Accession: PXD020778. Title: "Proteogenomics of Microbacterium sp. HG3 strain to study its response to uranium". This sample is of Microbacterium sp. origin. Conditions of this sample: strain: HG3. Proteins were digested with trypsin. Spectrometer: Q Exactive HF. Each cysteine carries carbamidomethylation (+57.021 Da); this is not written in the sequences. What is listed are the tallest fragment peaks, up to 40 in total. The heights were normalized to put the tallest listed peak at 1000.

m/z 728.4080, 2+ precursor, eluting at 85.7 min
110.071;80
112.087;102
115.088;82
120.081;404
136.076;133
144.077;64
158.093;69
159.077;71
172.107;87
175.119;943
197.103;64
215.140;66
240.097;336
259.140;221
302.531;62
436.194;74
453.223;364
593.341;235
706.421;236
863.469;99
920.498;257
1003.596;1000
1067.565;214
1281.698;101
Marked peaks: 175.12 is y1, 593.34 is y5, 706.42 is y6, 1003.60 is y9, 240.10 is b2, 453.22 is b4, 863.47 is b8, 920.50 is b9, 1067.57 is b10, 1281.70 is b12, 158.09 is y1-NH3, 259.14 is y2-NH3, 436.19 is b4-NH3, 215.14 is int(LT), 112.09 is Imm-R-NH3, 120.08 is Imm-F
Rank 1: [Gln->pyro-Glu]-QQGRPSIIGFLTR, confident
Modified residues: cyclisation to pyroglutamate on the N-terminus
Elemental formula: C65H106N20O18
Calculated mass: 1454.7994 Da
Error: +1.4 ppm
Bond coverage: 7 of 12
Measured neutral mass: 1454.801 Da
Stretches of unproven order: Q1-Q2, G3-R4, P5-I7, L11-T12